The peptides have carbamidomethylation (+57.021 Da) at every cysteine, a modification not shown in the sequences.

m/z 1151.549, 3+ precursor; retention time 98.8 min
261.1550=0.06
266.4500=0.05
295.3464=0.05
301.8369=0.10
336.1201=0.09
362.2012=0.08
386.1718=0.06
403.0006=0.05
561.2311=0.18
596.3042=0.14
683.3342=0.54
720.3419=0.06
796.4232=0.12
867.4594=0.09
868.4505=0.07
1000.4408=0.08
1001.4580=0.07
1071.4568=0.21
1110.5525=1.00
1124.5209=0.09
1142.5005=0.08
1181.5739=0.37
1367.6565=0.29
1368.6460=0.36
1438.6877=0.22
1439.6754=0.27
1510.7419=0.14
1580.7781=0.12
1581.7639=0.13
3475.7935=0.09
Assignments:
261.1550 y(2)
336.1201 b(3)
362.2012 y(3)
561.2311 b(5)
596.3042 y(5)
683.3342 y(6)
796.4232 y(7)
867.4594 y(8)
1000.4408 b(10)
1071.4568 b(11)
1110.5525 y(10)
1124.5209 b(12)-H2O
1142.5005 b(12)
1181.5739 y(11)
1367.6565 y(12)
1438.6877 y(13)
1510.7419 y(32)++
1580.7781 y(15)
Assignment: M(+15.99)STPQPAEAAAASNSAGSGAVAAAWAGWAISSFTNK
Confidence: probable
Mods: oxidation on M1
Elemental formula: C149H226N42O51S
Calculated monoisotopic mass: 3451.6103 Da
Explained intensity: 74%
Bond coverage: 17 of 35
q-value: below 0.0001
From protein: Protein kinase domain-containing protein (SMACR_07848, A0A8S8ZTK9)
Order not shown by the fragments: M1-T3, P6-A10, S13-V21, G27-W28, S32-F33, N35-K36

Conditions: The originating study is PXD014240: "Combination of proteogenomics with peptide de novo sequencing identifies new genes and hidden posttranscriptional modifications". Species: Sordaria macrospora. Recorded for this sample: strain: R19027 (wild type); genotype: wild type; genome: PRJNA391581; material: mycelium; time: 7 days; medium: BMM liquid medium; method: trypsin digestion, pH 8. Proteins were subjected to digestion with trypsin.